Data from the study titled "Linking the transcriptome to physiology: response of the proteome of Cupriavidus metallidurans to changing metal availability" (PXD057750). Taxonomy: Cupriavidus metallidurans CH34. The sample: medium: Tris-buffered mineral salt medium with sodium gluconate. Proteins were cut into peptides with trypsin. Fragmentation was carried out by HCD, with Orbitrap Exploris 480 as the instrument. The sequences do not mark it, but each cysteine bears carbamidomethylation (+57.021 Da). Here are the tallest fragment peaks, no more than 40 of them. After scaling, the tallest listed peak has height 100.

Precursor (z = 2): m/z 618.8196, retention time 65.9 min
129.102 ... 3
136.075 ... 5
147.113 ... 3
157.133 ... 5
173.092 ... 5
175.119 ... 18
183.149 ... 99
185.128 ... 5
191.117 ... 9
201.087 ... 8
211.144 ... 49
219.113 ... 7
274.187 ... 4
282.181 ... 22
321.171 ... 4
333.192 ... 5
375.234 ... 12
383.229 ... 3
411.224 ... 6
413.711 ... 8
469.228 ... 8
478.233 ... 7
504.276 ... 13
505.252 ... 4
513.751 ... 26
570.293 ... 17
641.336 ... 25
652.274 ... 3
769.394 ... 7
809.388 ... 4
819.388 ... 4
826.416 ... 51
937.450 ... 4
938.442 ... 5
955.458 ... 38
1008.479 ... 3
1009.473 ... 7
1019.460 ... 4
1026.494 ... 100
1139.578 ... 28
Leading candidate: PLAEGQHETVR (0.99)
Modified residues: none | Molecular formula: C52H85N17O18 | Monoisotopic mass: 1235.6258 Da | Precursor mass error: -1.0 ppm | Matched intensity: 92% | Backbone bonds with an ion: 10 of 10 | Source protein: 4-hydroxy-tetrahydrodipicolinate synthase (dapA, Q1LPH2) | Residues: 274-284 | Precursor neutral mass: 1235.625 Da | Order not fixed by the main ion series: none
Fragment matches: 175.119 = y1 +R, 274.187 = y2 +V, 375.234 = y3 +T, 504.276 = y4 +E, 641.336 = y5 +H, 321.171 = y5++, 769.394 = y6 +Q, 826.416 = y7 +G, 413.711 = y7++, 955.458 = y8 +E, 478.233 = y8++, 1026.494 = y9 +A, 513.751 = y9++, 1139.578 = y10 +L, 570.293 = y10++, 211.144 = b2 +PL, 282.181 = b3 +A, 411.224 = b4 +E, 809.388 = y7-NH3, 937.450 = y8-H2O, 469.228 = y8-H2O++, 1008.479 = y9-H2O, 1009.473 = y9-NH3, 183.149 = a2, 383.229 = a4, 157.133 = LA-CO internal, 173.092 = AE-CO internal, 185.128 = LA internal, 201.087 = AE internal